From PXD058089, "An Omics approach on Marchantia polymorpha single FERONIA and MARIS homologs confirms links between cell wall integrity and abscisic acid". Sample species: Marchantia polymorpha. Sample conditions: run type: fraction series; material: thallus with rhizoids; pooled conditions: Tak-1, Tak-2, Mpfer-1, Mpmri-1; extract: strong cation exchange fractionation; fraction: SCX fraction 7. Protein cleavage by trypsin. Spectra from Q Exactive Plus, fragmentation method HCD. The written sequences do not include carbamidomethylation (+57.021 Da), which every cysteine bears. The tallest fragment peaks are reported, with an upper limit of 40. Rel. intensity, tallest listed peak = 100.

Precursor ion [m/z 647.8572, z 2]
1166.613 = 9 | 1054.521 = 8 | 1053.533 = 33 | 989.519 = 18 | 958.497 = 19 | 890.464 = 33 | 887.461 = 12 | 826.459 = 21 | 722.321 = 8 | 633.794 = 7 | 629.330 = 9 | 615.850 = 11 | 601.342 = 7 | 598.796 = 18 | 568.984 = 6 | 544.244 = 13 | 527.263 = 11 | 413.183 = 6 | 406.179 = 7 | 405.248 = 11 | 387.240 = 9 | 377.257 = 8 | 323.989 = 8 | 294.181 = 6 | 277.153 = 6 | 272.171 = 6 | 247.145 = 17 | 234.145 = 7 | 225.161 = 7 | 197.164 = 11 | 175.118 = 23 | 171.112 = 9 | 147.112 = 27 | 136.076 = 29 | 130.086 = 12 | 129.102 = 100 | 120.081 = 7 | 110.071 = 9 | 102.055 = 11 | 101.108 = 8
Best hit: KIYPAM[Oxidation]VELSK, 99%
PTMs: oxidation on M6
Theoretical neutral mass: 1293.7003 Da
Matched intensity: 56%
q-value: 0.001
Neutral mass: 1293.700 Da
Order not shown by the fragments: P4-L9
Peak annotations: 101.108 a1; 102.055 immonium E; 129.102 y1-H2O; 130.086 y1-NH3; 136.076 immonium Y; 147.112 y1; 225.161 b2-NH3; 234.145 y2; 377.257 a3; 387.240 b3-H2O; 405.248 b3; 527.263 y9++; 544.244 int(PAM[Oxidation]VE); 890.464 y8; 1053.533 y9; 1166.613 y10